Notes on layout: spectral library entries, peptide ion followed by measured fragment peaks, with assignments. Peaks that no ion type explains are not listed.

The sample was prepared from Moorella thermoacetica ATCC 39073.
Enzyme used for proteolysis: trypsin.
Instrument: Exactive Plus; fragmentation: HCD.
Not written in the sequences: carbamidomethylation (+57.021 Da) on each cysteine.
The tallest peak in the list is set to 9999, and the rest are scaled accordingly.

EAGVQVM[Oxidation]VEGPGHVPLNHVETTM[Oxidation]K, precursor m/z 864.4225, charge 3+
183.076: 4122 = b2-H2O
201.087: 1346 = b2
212.103: 3333 = int(GPG)
228.134: 2296 = int(AGV)
240.097: 1080 = b3-H2O
258.108: 5243 = b3
285.156: 2283 = int(GVQ)
294.148: 1700 = y2
329.181: 3070 = a4
339.166: 5181 = b4-H2O
356.191: 1318 = int(AGVQ)
357.177: 1683 = b4
375.168: 1072 = int(QVM[Oxidation])
395.196: 1248 = y3
432.246: 1115 = y4-CH4SO
467.222: 3773 = b5-H2O
485.233: 1369 = b5
496.243: 1968 = y4
561.297: 2186 = y10-CH4SO++
566.292: 2986 = b6-H2O
593.299: 2480 = y10++
625.285: 1653 = y5
690.354: 1281 = int(PLNHVE)
784.911: 1410 = y15-CH4SO++
785.415: 2001 = y15-CH4SO++ 13C
797.410: 784 = y7-CH4SO
816.911: 2466 = y15++
817.414: 2772 = y15++ 13C
849.428: 1070 = y16-CH4SO++
861.406: 1038 = y7
872.418: 1416 = y16-H2O++
872.919: 2064 = y16-NH3++
881.434: 1830 = y16++
898.962: 1201 = y17-CH4SO++
899.463: 1466 = y17-CH4SO++ 13C
911.463: 725 = y8-CH4SO
922.450: 1750 = y17-NH3++
930.958: 1896 = y17++
931.465: 2438 = y17++ 13C
972.484: 3484 = y18-CH4SO++
975.451: 1101 = y8
1004.485: 2802 = y18++
1022.022: 2055 = y19-CH4SO++
1022.521: 3675 = y19-CH4SO++ 13C
1054.023: 2301 = y19++
1054.526: 3456 = y19++ 13C
1086.042: 1482 = y20-CH4SO++
1118.050: 776 = y20++
1118.544: 1447 = y20++ 13C
1121.595: 5933 = y10-CH4SO
1167.581: 880 = y21++
1185.592: 9999 = y10
1220.667: 1113 = y11-CH4SO
1284.656: 1291 = y11
Assignment confidence: near certain

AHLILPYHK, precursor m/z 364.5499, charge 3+
84.081: 782 = imm(K-NH3)
86.097: 9999 = imm(L/I)
110.071: 3423 = imm(H)
129.102: 842 = y1-H2O
130.086: 229 = y1-NH3
136.076: 208 = imm(Y)
147.113: 348 = y1
181.108: 348 = a2
199.180: 418 = int(LI-CO)
209.103: 2536 = b2
223.155: 142 = int(HL-CO)
227.175: 254 = int(LI)
251.150: 280 = int(HL)
266.161: 1145 = y2-H2O
272.647: 569 = y4++
284.171: 1861 = y2
301.129: 1089 = int(YH)
322.187: 5790 = b3
398.182: 840 = int(PYH)
407.276: 489 = a4
435.271: 1709 = b4
447.234: 694 = y3
526.280: 257 = y4-H2O
544.287: 1770 = y4
548.355: 328 = b5
657.372: 184 = y5
Assignment confidence: near certain